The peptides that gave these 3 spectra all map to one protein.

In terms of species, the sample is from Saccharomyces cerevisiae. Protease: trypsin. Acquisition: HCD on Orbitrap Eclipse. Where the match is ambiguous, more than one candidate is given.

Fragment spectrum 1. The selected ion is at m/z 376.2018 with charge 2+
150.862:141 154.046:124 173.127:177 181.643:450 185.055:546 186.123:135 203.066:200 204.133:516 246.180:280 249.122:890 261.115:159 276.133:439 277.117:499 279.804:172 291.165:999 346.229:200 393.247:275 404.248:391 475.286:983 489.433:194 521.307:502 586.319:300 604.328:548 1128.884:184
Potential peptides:
1. FEALSGK, 0.99
Ion assignments:
| m/z | ion |
|---|---|
| 204.133 | y(2)+ |
| 291.165 | y(3)+ |
| 404.248 | y(4)+ |
| 475.286 | y(5)+ |
| 604.328 | y(6)+ |
| 277.117 | b(2)+ |
| 186.123 | y(2)-H2O+ |
| 586.319 | y(6)-H2O+ |
| 249.122 | a(2)+ |

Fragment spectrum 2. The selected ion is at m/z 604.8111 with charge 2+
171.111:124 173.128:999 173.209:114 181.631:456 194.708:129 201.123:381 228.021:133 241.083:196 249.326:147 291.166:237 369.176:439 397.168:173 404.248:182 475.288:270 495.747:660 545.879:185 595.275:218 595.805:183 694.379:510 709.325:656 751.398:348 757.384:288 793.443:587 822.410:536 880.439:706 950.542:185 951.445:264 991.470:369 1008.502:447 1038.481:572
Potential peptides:
1. SLQEFEALSGK, 0.99
Ion assignments:
| m/z | ion |
|---|---|
| 291.166 | y(3)+ |
| 404.248 | y(4)+ |
| 475.288 | y(5)+ |
| 751.398 | y(7)+ |
| 880.439 | y(8)+ |
| 1008.502 | y(9)+ |
| 201.123 | b(2)+ |
| 991.470 | y(9)-NH3+ |
| 495.747 | y(9)-H2O++ |
| 173.128 | a(2)+ |
| 595.805 | precursor-H2O++ |

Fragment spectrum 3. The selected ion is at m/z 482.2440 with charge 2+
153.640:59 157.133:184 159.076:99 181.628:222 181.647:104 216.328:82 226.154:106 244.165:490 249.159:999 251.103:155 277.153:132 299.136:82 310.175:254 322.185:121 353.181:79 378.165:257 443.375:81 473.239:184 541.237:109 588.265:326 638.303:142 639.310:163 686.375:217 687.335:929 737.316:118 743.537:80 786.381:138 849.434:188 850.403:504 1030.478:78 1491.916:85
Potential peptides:
1. LYVDYYK, 0.99
Ion assignments:
| m/z | ion |
|---|---|
| 310.175 | y(2)+ |
| 473.239 | y(3)+ |
| 588.265 | y(4)+ |
| 687.335 | y(5)+ |
| 850.403 | y(6)+ |
| 277.153 | b(2)+ |
| 249.159 | a(2)+ |
| 378.165 | int(YVD) |

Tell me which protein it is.
Aminopeptidase Y (APE3, P37302).

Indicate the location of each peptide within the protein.
SLQEFEALSGK (135-145), FEALSGK (139-145), LYVDYYK (416-422).

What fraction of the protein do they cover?
The protein has 537 residues and they cover 18 of them (3%).